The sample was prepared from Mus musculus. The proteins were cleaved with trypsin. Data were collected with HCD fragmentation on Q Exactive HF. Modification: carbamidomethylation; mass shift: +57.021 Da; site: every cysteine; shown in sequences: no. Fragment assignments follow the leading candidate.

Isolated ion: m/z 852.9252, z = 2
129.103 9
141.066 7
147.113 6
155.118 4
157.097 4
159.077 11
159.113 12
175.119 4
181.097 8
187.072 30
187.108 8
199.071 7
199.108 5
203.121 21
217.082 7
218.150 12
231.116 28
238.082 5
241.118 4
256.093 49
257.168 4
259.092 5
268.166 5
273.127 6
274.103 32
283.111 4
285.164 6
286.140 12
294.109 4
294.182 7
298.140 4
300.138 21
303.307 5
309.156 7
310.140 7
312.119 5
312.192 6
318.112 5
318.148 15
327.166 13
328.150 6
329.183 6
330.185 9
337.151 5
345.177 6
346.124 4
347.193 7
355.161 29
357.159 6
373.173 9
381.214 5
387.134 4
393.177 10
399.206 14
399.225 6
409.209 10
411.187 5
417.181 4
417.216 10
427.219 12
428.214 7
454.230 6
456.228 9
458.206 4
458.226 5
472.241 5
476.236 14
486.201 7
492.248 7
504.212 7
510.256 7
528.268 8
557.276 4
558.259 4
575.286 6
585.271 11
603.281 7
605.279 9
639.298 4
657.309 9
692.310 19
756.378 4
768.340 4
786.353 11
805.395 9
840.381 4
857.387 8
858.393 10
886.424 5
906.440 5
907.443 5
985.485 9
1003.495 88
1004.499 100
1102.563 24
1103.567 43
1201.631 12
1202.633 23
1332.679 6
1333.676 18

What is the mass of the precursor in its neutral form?
Computed: 1703.836 Da. Method: (m/z − 1.00728) × 2.

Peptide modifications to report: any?
Nope.

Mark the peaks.
mz,ion
129.103,y1-H2O
147.113,y1
159.077,a2
187.072,b2
218.150,y2
256.093,b3-H2O
274.103,b3
294.182,int(PTL-H2O)
300.138,int(SVM-H2O)
312.192,int(PTL)
318.148,int(SVM)
329.183,y3-H2O
330.185,int(VMV)
345.177,a4
346.124,int(SEE)
347.193,y3
355.161,b4-H2O
373.173,b4
399.225,int(PTLS)
417.216,int(SVMV)
458.226,y4-H2O
476.236,y4
486.201,b5-H2O
504.212,b5
528.268,int(PTLSE)
575.286,a6
585.271,b6-H2O
603.281,b6
605.279,y5
657.309,int(PTLSEE)
692.310,y6
805.395,y7
906.440,y8
907.443,y8 iso1
985.485,y9-H2O
1003.495,y9
1004.499,y9 iso1
1102.563,y10
1201.631,y11
1332.679,y12

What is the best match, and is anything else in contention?
  GESVMVVPTLSEEEAK - 99%

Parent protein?
Peroxiredoxin-6 (Prdx6, O08709), residues 184 to 199.

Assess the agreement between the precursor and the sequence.
Theoretical m/z 852.9217; mass error +4.2 ppm.

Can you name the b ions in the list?
b2, b3, b4, b5 and b6.